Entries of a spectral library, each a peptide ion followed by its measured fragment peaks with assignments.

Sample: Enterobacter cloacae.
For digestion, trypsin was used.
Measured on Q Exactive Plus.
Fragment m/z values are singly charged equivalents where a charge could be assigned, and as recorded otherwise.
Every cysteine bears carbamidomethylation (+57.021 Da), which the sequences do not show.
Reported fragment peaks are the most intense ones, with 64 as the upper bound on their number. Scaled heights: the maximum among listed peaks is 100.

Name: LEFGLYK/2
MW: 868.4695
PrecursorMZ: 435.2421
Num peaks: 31
70.344 2
84.044 2 Imm-E-H2O
84.082 3 Imm-K-NH3
86.097 100 Imm-L/I
102.056 6 Imm-E
120.081 5 Imm-F
129.103 7 y(1)-H2O+
130.086 4 y(1)-NH3+
136.076 8 Imm-Y
147.113 9 y(1)+
159.092 1
197.129 2
205.098 4 int(FG)
215.139 38 a(2)+
243.134 15 b(2)+
259.109 1
273.159 1
292.166 3 y(2)-H2O+
310.177 25 y(2)+
314.179 1 y(5)++
318.182 13 int(FGL)
334.141 3 int(EFG)
401.219 2
419.230 1 a(4)+
423.261 4 y(3)+
447.226 2 b(4)+
453.250 3
480.283 9 y(4)+
627.351 35 y(5)+
738.383 5 y(6)-H2O+
756.394 16 y(6)+
Confidence: near certain, 99%

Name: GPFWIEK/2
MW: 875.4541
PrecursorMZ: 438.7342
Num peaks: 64
70.066 85 Imm-P
70.474 4
72.082 39
74.061 6
84.045 7 Imm-E-H2O
84.081 25 Imm-K-NH3
86.097 100 Imm-L/I
87.045 6
88.040 5
101.072 5
102.055 6 Imm-E
104.053 4
110.072 23
120.081 47 Imm-F
127.087 94 a(2)+
128.071 3
129.103 28 y(1)-H2O+
130.066 3
130.087 20 y(1)-NH3+
136.076 14
143.118 4
147.113 29 y(1)+
155.082 62 b(2)+
157.134 3
159.092 7 Imm-W
166.061 3
173.129 13
175.087 4
175.119 11
183.149 5
185.129 4
187.109 3
197.128 4
215.139 3 int(IE-CO)
217.133 8 int(PF-CO)
233.166 6
240.134 5
243.134 3 int(IE)
245.129 4 int(PF)
246.181 4
251.151 5
254.150 5
258.146 21 y(2)-H2O+
272.176 7 int(WI-CO)
276.156 23 y(2)+
288.204 5
300.171 5 int(WI)
302.149 8 b(3)+
306.160 7 int(FW-CO)
334.155 21 int(FW)
389.240 30 y(3)+
429.210 6
431.207 3 int(PFW)
447.238 5 int(FWI)
460.237 3 a(4)+
488.230 3 b(4)+
503.317 2
575.322 30 y(4)+
583.162 3
617.327 5
704.403 2
722.388 50 y(5)+
819.441 32 y(6)+
875.467 12
Confidence: near certain, 99%

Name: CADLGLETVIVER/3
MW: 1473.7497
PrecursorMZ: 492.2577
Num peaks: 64
102.056 17 Imm-E
110.072 5
113.072 2
120.082 10
129.103 4
130.050 2
133.044 7 a(1)+
136.076 18
141.066 2
143.119 4 int(LG-CO)
147.113 3
158.093 2 y(1)-NH3+
167.082 2
171.114 2 int(LG)
173.129 11 int(TV-CO)
175.120 27 y(1)+
185.166 9 int(VI-CO)
195.077 5
199.181 3
201.124 13 int(TV)
204.081 7 a(2)+
213.088 6
213.160 3 int(VI)
229.119 6 int(DL)
232.076 6 b(2)+
235.144 7
258.662 3 y(4)++
269.126 4
286.141 4 int(DLG)
287.136 5 y(2)-NH3+
304.163 10 y(2)+
329.158 16
331.144 2
347.103 20 b(3)+
357.176 2 int(ADLG)
386.205 5 y(3)-NH3+
403.231 44 y(3)+
404.123 3
421.996 2
426.200 4
432.192 3 a(4)+
460.187 5 b(4)+
489.213 3 a(5)+
499.194 5 b(5)-H2O+
499.290 4 y(4)-NH3+
516.316 100 y(4)+
517.208 23 b(5)+
556.821 2
602.298 4 a(6)+
615.387 27 y(5)+
630.295 16 b(6)+
643.334 4
672.397 2
716.432 30 y(6)+
827.461 11 y(7)-H2O+
842.370 6 b(8)-H2O+
842.376 5
845.472 6 y(7)+
860.382 3 b(8)+
860.395 2
986.473 8
997.555 5
1099.552 6
2274.998 7
Confidence: near certain, 99%

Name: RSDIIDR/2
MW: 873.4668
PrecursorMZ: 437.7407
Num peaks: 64
70.066 12
72.082 13
74.061 3
84.045 3
84.082 12
86.097 45 Imm-L/I
88.040 2 Imm-D
101.072 2
102.056 2
104.054 2
110.072 5
112.087 4 Imm-R-NH3
115.087 2
116.071 2
120.081 2
127.087 4
129.103 12
130.066 2
130.087 2
136.077 2
143.118 6
147.113 4
157.110 2 y(1)-H2O+
157.134 14
158.093 4 y(1)-NH3+
171.113 4
173.129 3
175.119 37 y(1)+
177.124 3
185.129 6
185.166 2
210.026 6
226.021 2
234.170 2
263.164 3
271.676 2
272.175 2
273.118 3 y(2)-NH3+
276.169 4
290.147 2 y(2)+
300.157 2
359.169 5 b(3)+
402.241 3
420.255 2
457.206 2
472.251 4 b(4)+
474.232 9
516.315 6 y(4)+
520.242 2
528.281 2
575.282 9
618.328 2
632.342 2
633.325 3
661.295 2
690.308 14
700.364 10 b(6)+
705.355 7
718.379 5 y(6)+
761.342 7
776.394 2
815.426 2
857.450 14
874.473 100 precursor+
Confidence: near certain, 98%